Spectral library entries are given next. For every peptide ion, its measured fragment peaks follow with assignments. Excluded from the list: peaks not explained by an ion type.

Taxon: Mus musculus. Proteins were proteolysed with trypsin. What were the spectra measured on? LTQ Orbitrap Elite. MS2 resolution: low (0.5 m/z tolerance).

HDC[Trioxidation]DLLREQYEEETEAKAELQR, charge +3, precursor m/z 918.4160
519.2 ... 52 (b4)
520.2 ... 14 (b4 isotope)
545.3 ... 17 (y4)
616.3 ... 33 (y5)
617.3 ... 8 (y5 isotope)
632.1 ... 13 (b5)
717.0 ... 8 (y12^2 or b11-H2O^2)
744.5 ... 29 (y6)
784.3 ... 8 (y19^3)
798.6 ... 16 (y13^2)
815.5 ... 25 (y7)
834.6 ... 14 (y20^3)
862.5 ... 12 (y14^2)
872.9 ... 17 (y21^3)
901.3 ... 41 (b7)
1030.4 ... 8 (b8)
1045.6 ... 11 (y9)
1118.0 ... 13 (y18^2)
1158.4 ... 11 (b9)
1174.6 ... 8 (y10)
1175.6 ... 19 (y19^2)
1251.4 ... 100 (y20^2)
1303.6 ... 10 (y11 or b10-H2O)
1450.7 ... 12 (b11)
Certainty: fairly confident